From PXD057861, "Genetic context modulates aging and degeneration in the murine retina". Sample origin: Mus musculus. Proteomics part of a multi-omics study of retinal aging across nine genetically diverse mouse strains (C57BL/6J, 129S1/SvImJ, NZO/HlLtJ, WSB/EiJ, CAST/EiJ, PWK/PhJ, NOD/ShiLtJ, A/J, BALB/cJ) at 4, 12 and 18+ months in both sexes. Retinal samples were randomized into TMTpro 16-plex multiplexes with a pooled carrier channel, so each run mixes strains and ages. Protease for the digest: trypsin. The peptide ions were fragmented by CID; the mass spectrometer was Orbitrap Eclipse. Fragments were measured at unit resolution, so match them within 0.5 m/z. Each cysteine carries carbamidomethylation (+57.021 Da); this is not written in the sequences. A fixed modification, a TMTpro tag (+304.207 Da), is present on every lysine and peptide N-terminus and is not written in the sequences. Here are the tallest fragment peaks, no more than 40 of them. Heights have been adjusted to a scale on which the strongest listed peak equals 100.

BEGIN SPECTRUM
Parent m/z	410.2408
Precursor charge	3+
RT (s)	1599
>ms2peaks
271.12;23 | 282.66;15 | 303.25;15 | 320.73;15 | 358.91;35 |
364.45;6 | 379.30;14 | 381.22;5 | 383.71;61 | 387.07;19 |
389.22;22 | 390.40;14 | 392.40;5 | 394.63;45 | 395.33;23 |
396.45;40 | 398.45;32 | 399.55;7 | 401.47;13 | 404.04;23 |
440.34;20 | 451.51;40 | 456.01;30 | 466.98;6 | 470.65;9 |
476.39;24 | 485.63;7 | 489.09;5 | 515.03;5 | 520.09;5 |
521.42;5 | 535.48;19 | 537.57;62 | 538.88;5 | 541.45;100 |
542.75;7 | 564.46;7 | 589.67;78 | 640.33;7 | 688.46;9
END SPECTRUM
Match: GNLVTHQR
Probability correct: 99%
Modified residues: only the fixed ones
Elemental formula: C46[13C]7H90N16[15N]2O15
Precursor mass error: -0.2 ppm
Bond coverage: 5 of 7
Measured neutral mass: 1227.701 Da
Stretches of unproven order: G1-N2, Q7-R8
Annotation:
y4^2+: 271.12
y2: 303.25
y5^2+: 320.73
b5^2+: 395.33
y3: 440.34
b2: 476.39
y4: 541.45
y5: 640.33
b4: 688.46